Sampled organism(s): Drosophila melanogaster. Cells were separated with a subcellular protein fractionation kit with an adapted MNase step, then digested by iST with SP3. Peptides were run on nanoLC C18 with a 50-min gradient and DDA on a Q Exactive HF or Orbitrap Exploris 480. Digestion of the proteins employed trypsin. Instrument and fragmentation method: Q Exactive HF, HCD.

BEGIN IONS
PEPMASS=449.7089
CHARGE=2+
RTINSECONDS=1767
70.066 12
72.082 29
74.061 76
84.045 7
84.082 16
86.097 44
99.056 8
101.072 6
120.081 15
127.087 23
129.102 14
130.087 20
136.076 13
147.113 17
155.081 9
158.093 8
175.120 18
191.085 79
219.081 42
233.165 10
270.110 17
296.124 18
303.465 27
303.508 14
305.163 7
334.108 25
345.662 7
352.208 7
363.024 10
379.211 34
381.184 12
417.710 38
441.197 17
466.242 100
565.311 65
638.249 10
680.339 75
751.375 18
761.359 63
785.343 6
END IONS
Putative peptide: M(ox)ADVSGFR (99%)
Mods: oxidation on M1
Molecular formula: C37H59N11O13S
Mass error: +2.0 ppm
Explained intensity: 58%
From protein: Protein seele (sel, Q7JXF7)
Order taken from the database: G6-F7
Fragment matches:
175.120,y1 +R
379.211,y3 +GF
466.242,y4 +S
565.311,y5 +V
680.339,y6 +D
751.375,y7 +A
219.081,b2 +M(ox)A
334.108,b3 +D
158.093,y1-NH3
305.163,y2-NH3
155.081,b2-CH4SO
270.110,b3-CH4SO
191.085,a2
417.710,prec-CH4SO++
441.197,prec-NH3++
72.082,immonium V
120.081,immonium F